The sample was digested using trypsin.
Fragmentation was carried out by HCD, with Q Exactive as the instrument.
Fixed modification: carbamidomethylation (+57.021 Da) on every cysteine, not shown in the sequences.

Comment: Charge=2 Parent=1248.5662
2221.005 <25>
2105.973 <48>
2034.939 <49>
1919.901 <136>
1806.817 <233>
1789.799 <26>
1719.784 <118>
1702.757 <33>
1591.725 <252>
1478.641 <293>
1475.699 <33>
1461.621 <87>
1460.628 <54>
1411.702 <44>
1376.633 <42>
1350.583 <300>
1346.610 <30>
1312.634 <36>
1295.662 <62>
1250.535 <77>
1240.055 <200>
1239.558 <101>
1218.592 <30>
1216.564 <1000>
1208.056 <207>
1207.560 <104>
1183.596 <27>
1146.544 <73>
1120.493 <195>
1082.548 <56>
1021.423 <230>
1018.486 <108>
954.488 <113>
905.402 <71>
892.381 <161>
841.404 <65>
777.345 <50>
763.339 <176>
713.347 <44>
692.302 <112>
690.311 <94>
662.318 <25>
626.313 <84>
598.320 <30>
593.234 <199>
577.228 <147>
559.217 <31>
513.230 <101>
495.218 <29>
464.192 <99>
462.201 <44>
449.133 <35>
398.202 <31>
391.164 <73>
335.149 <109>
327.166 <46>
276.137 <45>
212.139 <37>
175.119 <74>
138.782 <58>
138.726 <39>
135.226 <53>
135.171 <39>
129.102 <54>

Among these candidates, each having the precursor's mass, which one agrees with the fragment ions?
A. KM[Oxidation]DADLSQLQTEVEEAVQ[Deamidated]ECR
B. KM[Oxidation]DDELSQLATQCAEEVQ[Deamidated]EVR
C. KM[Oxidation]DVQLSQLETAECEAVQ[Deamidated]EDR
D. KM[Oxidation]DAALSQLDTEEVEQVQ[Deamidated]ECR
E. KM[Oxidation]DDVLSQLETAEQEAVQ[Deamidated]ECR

Final answer: A, KM[Oxidation]DADLSQLQTEVEEAVQ[Deamidated]ECR. Ion matches (b and y): 29 for A, 7 for B, 5 for C, 11 for D and 11 for E.

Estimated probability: 99%
Explained peaks: prec-CH4SO²⁺ = 1216.56 | y11 = 1350.58 | y12 = 1478.64 | y13 = 1591.73 | y15 = 1806.82 | y8 = 1021.42 | prec-NH3²⁺ = 1240.06 | y4 = 593.23 | y9 = 1120.49 | y6 = 763.34 | y7 = 892.38 | b5 = 577.23 | y16 = 1919.90 | y14 = 1719.78 | b9-CH4SO = 954.49 | y5 = 692.30 | y2 = 335.15 | b9 = 1018.49 | b5-CH4SO = 513.23 | prec-H2O²⁺ = 1239.56 | y3 = 464.19 | b6 = 690.31 | y12-NH3 = 1461.62 | b6-CH4SO = 626.31 | y1 = 175.12 | b3 = 391.16 | b10 = 1146.54 | b8 = 905.40 | b8-CH4SO = 841.40 | b10-CH4SO = 1082.55 | y12-H2O = 1460.63 | b7 = 777.35 | y17 = 2034.94 | y18 = 2105.97 | b3-CH4SO = 327.17 | b2 = 276.14 | b7-CH4SO = 713.35 | b13-CH4SO = 1411.70 | b4 = 462.20 | b12 = 1376.63 | b2-CH4SO = 212.14 | b12-CH4SO = 1312.63 | M[Oxidation]DAD internal = 449.13 | y14-NH3 = 1702.76 | b13 = 1475.70 | b4-CH4SO = 398.20 | b5-H2O = 559.22 | b11-CH4SO = 1183.60 | y15-NH3 = 1789.80 | y19 = 2221.01 | a6 = 662.32